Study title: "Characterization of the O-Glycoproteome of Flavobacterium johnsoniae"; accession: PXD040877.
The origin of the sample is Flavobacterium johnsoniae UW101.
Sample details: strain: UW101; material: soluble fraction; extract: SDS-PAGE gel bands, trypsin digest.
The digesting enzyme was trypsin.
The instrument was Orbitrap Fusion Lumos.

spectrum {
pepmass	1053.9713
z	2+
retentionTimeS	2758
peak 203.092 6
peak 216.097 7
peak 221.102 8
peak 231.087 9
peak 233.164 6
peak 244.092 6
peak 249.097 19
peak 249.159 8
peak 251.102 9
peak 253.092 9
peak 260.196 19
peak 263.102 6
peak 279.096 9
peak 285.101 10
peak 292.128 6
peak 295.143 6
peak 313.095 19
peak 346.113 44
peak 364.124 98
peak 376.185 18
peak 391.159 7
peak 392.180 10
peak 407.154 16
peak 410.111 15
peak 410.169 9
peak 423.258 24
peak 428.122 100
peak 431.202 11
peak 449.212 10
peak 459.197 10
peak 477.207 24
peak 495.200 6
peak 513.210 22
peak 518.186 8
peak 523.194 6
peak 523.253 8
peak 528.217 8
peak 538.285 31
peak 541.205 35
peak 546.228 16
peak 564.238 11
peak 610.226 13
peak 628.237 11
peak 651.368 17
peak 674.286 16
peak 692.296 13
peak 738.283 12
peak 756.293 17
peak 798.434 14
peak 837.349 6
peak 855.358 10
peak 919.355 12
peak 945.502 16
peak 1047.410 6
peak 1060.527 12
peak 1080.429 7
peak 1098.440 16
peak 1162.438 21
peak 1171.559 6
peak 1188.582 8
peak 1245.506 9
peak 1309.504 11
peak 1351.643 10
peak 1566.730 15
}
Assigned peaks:
216.097 internal-SQ
244.092 internal-QD
249.097 b2-CH4SO
251.102 internal-DY-CO
253.092 internal-HD
260.196 y2
263.102 internal-DF
279.096 internal-DY
285.101 a2
292.128 internal-QY
295.143 internal-FF
313.095 b2
364.124 b3-CH4SO
376.185 internal-FID
391.159 internal-QDF
392.180 internal-IDY
407.154 internal-YQD
410.111 b3-H2O
410.169 internal-DFF
423.258 y3
428.122 b3
477.207 b4-CH4SO
513.210 a4
523.194 b4-H2O
523.253 internal-DFFI
538.285 y4
541.205 b4
564.238 b5-CH4SO
610.226 b5-H2O
628.237 b5
651.368 y5
692.296 b6-CH4SO
738.283 b6-H2O
756.293 b6
798.434 y6
855.358 b7-CH4SO
919.355 b7
945.502 y7
1047.410 b8
1060.527 y8
1098.440 b9-CH4SO
1162.438 b9
1171.559 y9-NH3
1188.582 y9
1245.506 b10-CH4SO
1309.504 b10
1351.643 y10
1566.730 y12
Call: [+27.9949]-M[+15.9949]HDISQYQDFFIDYLK (45%); alternatively [+27.9949]-MH[+15.9949]DISQYQDFFIDYLK (40%)
Same sequence; the site is what is uncertain.
From protein: Polyprenyl synthetase (Fjoh_1263, A5FKH2); Species: Flavobacterium johnsoniae